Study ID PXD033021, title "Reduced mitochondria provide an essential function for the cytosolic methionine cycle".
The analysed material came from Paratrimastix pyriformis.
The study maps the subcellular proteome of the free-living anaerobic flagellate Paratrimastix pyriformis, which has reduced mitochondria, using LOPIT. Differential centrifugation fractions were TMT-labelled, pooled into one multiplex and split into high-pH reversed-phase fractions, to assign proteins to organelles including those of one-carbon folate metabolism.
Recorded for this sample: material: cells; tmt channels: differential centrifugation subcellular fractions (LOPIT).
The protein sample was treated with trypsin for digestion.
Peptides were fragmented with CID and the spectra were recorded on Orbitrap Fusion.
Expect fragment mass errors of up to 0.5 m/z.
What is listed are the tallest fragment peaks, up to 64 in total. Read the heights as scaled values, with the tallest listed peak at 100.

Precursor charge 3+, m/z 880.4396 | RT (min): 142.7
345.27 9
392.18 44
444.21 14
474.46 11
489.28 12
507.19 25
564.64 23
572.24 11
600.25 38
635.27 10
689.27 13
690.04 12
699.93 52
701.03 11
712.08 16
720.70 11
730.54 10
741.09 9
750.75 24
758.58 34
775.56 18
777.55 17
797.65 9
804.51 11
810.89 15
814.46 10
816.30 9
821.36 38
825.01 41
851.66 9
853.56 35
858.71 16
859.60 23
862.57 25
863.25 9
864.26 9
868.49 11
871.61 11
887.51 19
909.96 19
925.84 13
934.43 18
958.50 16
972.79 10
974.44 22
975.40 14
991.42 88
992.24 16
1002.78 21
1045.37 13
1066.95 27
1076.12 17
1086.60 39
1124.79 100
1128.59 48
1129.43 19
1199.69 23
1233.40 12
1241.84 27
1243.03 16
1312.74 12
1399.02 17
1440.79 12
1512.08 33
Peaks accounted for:
y3 392.18
y4 507.19
y5 635.27
y6 821.36
y7 934.43
y8 991.42
y9 1128.59
y11 1312.74
y12 1440.79
y13²⁺ 777.55
b1 345.27
b4 572.24
b5 758.58
b6 887.51
b7 958.50
b8 1086.60
b9 1199.69
b11²⁺ 699.93
b13²⁺ 825.01
b14²⁺ 853.56
b15²⁺ 909.96
b18²⁺ 1124.79
b20²⁺ 1233.40
y4-H2O 489.28
y8-NH3 974.44
y8-NH3 isotope 975.40
y8 isotope 992.24
y9 isotope 1129.43
Assignment: (+229.16)-DIGGWEAQIQALHGLWQN(+0.98)GC(+57.02)R [99%]
Modifications: a TMT 6/10/11-plex tag on the N-terminus, deamidation on N18 and carbamidomethylation on C20; Elemental formula: C113[13C]4H176N33[15N]O34S; Taxon: Paratrimastix pyriformis; Stretches of unproven order: I2-G4, G19-C20